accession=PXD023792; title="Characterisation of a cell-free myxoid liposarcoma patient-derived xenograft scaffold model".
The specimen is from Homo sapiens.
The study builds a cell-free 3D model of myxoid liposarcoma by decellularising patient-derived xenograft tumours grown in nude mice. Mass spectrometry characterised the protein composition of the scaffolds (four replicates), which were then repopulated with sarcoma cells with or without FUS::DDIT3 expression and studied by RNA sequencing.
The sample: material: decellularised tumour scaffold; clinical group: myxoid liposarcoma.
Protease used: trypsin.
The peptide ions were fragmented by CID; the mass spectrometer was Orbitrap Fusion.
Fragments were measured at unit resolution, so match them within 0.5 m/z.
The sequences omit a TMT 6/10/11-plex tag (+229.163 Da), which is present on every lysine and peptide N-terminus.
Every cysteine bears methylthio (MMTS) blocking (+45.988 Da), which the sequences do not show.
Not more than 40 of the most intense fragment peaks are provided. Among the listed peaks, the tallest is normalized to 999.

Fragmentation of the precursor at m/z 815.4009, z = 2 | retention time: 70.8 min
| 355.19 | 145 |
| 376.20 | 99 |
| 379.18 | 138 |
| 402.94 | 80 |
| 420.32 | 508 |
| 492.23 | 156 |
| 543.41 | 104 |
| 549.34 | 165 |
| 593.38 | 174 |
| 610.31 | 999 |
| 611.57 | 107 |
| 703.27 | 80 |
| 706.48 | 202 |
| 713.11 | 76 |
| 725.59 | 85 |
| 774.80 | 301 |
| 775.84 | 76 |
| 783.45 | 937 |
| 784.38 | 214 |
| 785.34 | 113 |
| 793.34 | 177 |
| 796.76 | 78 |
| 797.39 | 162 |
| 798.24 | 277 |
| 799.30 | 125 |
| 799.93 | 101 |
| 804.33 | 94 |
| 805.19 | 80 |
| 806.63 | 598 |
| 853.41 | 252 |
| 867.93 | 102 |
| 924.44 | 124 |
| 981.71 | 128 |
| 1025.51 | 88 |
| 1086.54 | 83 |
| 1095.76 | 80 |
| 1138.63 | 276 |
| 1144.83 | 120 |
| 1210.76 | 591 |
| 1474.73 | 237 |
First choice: CITLFQNDTGSR
Confidence: very strong, 99%
PTMs: only the fixed ones; Formula: C65[13C]4H113N18[15N]O22S2; Monoisotopic mass: 1628.7854 Da; Matched intensity: 38%; Protein: Serine/threonine-protein kinase D1 (PRKD1, Q15139); Protein positions: 450-461; Organism: Homo sapiens; Order taken from the database: T9-R12
Fragment assignments:
379.18	b1
420.32	y4
492.23	b2
593.38	b3
706.48	b4
806.63	p-H2O++
853.41	b5
924.44	y8
981.71	b6
1095.76	b7
1138.63	y10
1210.76	b8